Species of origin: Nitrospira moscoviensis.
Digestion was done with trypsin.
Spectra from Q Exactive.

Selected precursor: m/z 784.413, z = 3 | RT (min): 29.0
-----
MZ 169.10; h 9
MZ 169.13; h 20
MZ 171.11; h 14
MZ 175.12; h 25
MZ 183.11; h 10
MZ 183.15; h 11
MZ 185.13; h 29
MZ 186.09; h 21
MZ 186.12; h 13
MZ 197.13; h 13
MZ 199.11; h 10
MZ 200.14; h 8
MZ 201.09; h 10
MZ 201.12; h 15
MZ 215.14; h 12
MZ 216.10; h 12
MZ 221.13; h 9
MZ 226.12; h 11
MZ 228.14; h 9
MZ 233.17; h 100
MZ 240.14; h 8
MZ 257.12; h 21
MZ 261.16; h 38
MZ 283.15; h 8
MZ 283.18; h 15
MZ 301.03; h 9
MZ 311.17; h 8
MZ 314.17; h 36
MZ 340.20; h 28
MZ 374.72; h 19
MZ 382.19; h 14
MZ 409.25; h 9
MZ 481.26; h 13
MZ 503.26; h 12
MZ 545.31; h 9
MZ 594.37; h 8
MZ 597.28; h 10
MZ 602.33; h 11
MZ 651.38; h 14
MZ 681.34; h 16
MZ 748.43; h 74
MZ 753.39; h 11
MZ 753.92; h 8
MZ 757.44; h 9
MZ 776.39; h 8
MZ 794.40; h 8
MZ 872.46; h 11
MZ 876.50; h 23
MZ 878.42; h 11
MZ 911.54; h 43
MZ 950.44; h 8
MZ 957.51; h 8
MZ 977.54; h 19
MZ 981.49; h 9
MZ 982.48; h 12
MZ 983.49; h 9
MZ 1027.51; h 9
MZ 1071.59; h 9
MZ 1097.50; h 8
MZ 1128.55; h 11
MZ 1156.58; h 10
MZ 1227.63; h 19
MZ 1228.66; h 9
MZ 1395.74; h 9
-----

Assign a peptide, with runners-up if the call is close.
FLSQPFHVAEAFTGAPGK(cam)YVK (85%)

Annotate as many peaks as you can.
y(3): 409.25
y(4): 594.37
y(5): 651.38
y(6): 748.43
y(6)++: 374.72
y(8): 876.50
y(9): 977.54
y(13): 1395.74
b(2): 261.16
b(10): 1156.58
b(11): 1227.63
a(2): 233.17
int GAP: 226.12
int PGK(cam): 340.20
int PFH: 382.19
int PFHV: 481.26
int PGK(cam)Y: 503.26
int PGK(cam)YV: 602.33
int PFHVAE: 681.34

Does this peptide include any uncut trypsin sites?
None present.

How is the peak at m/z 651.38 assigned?
You are looking at y(5) at m/z 651.38, which corresponds to the last 5 residues (GKYVK), charge 1+.

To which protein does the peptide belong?
ATP synthase subunit beta (atpD, A0A0K2G7Z8), residues 416 to 436.

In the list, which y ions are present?
y3, y4, y5, y6, y8, y9 and y13.